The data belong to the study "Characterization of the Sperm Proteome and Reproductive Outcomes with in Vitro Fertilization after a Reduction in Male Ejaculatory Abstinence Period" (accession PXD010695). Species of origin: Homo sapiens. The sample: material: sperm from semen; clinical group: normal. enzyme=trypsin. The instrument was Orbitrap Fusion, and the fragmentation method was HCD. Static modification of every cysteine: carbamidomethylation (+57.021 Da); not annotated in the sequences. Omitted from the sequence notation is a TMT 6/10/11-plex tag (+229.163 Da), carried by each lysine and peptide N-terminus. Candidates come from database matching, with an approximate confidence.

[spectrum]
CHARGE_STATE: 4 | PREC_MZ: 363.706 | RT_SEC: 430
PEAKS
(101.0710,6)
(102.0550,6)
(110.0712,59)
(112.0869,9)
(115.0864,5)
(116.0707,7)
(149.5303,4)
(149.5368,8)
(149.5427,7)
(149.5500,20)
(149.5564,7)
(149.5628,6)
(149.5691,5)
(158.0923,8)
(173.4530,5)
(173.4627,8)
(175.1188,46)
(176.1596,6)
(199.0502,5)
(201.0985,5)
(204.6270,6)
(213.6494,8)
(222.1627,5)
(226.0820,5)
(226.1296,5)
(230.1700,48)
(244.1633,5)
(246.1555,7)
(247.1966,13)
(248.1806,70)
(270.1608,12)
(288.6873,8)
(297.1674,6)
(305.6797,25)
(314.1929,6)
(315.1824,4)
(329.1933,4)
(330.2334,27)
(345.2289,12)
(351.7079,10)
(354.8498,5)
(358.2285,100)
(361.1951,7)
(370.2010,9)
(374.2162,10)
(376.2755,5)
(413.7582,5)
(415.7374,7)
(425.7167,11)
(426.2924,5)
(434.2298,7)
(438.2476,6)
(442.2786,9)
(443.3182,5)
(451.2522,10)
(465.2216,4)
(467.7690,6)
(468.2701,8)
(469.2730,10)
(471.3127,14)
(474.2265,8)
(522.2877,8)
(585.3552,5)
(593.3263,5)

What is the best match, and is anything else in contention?
QINQEAAHRR, probability 99%

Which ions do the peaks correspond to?
101.0710 imm. Q, 102.0550 imm. E, 110.0712 imm. H, 112.0869 imm. R-17, 158.0923 y1-17, 175.1188 y1, 226.1296 y3-17^2, 230.1700 whole tag, 270.1608 y4^2, 297.1674 y5-17^2, 305.6797 y5^2, 314.1929 y2-17, 330.2334 a1, 358.2285 b1, 361.1951 y6-18^2, 370.2010 y6^2, 425.7167 y7-17^2, 434.2298 y7^2, 443.3182 a2, 451.2522 y3-17, 471.3127 b2, 522.2877 y4-17, 585.3552 b3, 593.3263 y5-17

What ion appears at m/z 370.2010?
At m/z 370.2010 the ion is y6^2, which denotes the last 6 residues (EAAHRR), charge 2+.

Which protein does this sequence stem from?
E3 ubiquitin-protein ligase NEDD4-like (NEDD4L, Q96PU5), residues 239 to 248.

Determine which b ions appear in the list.
b1, b2 and b3.